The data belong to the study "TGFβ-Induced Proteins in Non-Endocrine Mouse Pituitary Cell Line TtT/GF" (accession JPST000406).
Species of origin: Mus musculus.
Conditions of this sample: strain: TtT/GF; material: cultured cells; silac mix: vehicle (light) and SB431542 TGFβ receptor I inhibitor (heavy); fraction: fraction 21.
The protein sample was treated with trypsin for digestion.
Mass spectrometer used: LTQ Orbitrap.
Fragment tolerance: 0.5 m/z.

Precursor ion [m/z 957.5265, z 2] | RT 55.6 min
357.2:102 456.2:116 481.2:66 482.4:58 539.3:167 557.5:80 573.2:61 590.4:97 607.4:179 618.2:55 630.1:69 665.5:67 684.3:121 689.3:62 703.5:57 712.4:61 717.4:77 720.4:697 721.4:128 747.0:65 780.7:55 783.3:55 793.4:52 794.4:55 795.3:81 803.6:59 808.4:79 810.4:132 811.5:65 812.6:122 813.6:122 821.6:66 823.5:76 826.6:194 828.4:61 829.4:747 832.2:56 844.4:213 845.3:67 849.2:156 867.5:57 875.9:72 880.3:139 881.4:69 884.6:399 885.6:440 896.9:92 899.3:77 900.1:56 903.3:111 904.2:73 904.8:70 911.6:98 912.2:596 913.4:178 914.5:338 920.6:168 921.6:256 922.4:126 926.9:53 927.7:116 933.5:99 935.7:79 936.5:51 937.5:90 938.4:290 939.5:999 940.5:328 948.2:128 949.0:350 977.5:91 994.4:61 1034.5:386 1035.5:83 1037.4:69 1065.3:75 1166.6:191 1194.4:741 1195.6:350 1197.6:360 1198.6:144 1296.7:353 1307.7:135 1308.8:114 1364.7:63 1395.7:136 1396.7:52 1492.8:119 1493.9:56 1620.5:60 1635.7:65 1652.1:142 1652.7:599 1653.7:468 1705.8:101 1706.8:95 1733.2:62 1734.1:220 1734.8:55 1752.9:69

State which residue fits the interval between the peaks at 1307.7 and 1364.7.
Measured gap 57.0 versus residue mass 57.0: a match to glycine (G).

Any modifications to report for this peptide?
Yes. Mods: a heavy SILAC label on R2, carbamidomethylation on C4 and a heavy SILAC label on R17.

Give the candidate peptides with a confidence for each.
VR(+6)PC(cam)VVYGGAEIGQQIR(+6), probability 99%

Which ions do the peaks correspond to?
m/z 1194.4: b11
m/z 720.4: y6
m/z 1652.7: y15
m/z 1653.7: y15 isotope
m/z 1034.5: y10
m/z 1197.6: y11
m/z 1296.7: y12
m/z 1195.6: b11 isotope
m/z 1734.1: b16
m/z 1166.6: a11
m/z 607.4: y5
m/z 920.6: y8
m/z 1198.6: y11 isotope
m/z 880.3: b7
m/z 1395.7: y13
m/z 1307.7: b12
m/z 721.4: y6 isotope
m/z 1492.8: b14
m/z 1308.8: b12 isotope
m/z 590.4: a5 or y5-NH3
m/z 977.5: y9 or b9-NH3
m/z 937.5: b8
m/z 1035.5: y10 isotope
m/z 717.4: b6
m/z 881.4: b7 isotope
m/z 1635.7: y15-NH3
m/z 1364.7: b13
m/z 994.4: b9
m/z 703.5: y6-NH3
m/z 1493.9: b14 isotope
m/z 618.2: b5
m/z 1396.7: y13 isotope

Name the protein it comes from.
ATP-dependent RNA helicase DDX3X (Ddx3x, Q62167), residues 295 to 311.

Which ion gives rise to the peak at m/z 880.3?
The peak at m/z 880.3 belongs to b7, i.e. the first 7 residues (VRPCVVY), charge 1+.

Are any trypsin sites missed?
The peptide contains none.

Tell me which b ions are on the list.
b5, b6, b7, b8, b9, b11, b12, b13, b14 and b16.